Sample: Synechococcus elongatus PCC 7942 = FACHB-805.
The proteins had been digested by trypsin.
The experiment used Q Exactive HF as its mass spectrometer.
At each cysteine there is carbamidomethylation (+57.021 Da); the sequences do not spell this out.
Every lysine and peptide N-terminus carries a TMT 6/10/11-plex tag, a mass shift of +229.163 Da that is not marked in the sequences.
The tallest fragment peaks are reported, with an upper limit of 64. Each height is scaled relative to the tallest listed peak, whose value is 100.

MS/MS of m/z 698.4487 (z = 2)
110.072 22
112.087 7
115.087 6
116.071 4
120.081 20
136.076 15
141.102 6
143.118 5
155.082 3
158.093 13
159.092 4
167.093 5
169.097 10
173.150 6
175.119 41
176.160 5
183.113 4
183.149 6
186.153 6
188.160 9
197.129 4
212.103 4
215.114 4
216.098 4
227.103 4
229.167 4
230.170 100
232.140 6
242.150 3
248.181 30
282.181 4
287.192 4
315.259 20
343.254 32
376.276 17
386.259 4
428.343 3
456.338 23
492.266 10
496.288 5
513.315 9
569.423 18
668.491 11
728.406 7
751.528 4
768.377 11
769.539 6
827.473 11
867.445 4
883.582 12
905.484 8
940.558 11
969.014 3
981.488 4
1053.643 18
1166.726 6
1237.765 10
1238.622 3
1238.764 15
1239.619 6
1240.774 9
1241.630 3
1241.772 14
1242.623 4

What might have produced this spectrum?
LLIVTNPAIGR (prob. 0.99)

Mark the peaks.
y_1 = 175.12, y_2 = 232.14, y_5 = 513.32, y_7 = 728.41, y_8 = 827.47, y_9 = 940.56, y_10 = 1053.64, b_1 = 343.25, b_2 = 456.34, b_3 = 569.42, b_4 = 668.49, b_5 = 769.54, b_6 = 883.58, y_1-NH3 = 158.09, y_2-NH3 = 215.11, y_5-NH3 = 496.29, b_5-H2O = 751.53, a_1 = 315.26, a_2 = 428.34, int AIG = 242.15, int PAI = 282.18, immonium R-NH3 = 112.09, cleaved tag = 230.17

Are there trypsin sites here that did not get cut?
No, none.

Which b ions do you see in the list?
b1, b2, b3, b4, b5 and b6.

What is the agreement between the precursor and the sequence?
Calculation gives m/z 698.4479, hence an error of +1.2 ppm.

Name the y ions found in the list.
y1, y2, y5, y7, y8, y9 and y10.